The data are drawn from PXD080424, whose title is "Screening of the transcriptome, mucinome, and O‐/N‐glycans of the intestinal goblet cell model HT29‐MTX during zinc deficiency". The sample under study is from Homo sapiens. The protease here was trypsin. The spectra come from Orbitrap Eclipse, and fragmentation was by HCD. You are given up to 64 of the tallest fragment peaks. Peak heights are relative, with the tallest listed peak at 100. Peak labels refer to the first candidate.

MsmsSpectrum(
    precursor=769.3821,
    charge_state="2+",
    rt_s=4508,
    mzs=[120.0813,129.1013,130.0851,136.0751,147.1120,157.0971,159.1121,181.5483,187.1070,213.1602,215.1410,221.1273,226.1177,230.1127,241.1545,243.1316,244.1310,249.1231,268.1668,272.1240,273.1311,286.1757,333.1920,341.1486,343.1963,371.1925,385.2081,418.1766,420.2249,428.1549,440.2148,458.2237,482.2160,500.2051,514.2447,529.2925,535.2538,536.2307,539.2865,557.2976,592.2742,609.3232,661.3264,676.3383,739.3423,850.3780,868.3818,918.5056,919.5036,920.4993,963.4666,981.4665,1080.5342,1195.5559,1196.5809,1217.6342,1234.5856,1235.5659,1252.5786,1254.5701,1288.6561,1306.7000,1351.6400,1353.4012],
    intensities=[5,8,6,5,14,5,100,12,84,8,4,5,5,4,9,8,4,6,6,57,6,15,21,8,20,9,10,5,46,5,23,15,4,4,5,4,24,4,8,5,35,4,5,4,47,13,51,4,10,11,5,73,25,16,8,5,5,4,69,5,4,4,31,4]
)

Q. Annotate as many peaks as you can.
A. 120.08 [imm(F)]; 129.10 [y1-H2O]; 130.09 [y1-NH3]; 147.11 [y1]; 157.10 [VG internal]; 159.11 [a2]; 187.11 [b2]; 213.16 [VL internal]; 243.13 [LE internal]; 268.17 [b3-H2O]; 272.12 [VGD internal]; 286.18 [b3]; 333.19 [y2]; 343.20 [b4]; 371.19 [VVGD internal]; 385.21 [GDVL internal]; 420.22 [y3]; 440.21 [b5-H2O]; 458.22 [b5]; 535.25 [y4]; 539.29 [b6-H2O]; 557.30 [b6]; 592.27 [y5]; 676.34 [y12++]; 739.34 [y6]; 850.38 [y7-H2O]; 868.38 [y7]; 963.47 [y8-H2O]; 981.47 [y8]; 1080.53 [y9]; 1195.56 [y10]; 1234.59 [y11-H2O]; 1235.57 [y11-NH3]; 1252.58 [y11]; 1351.64 [y12]

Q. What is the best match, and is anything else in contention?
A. SVVGDVLEFGN(+0.98)SWK [99%]

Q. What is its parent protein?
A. Mucin-5AC (MUC5AC, P98088), residues 1053 to 1066.

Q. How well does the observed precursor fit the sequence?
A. The calculated m/z equals 769.3803; accordingly, the error equals +2.4 ppm.

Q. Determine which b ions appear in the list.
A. b2, b3, b4, b5 and b6.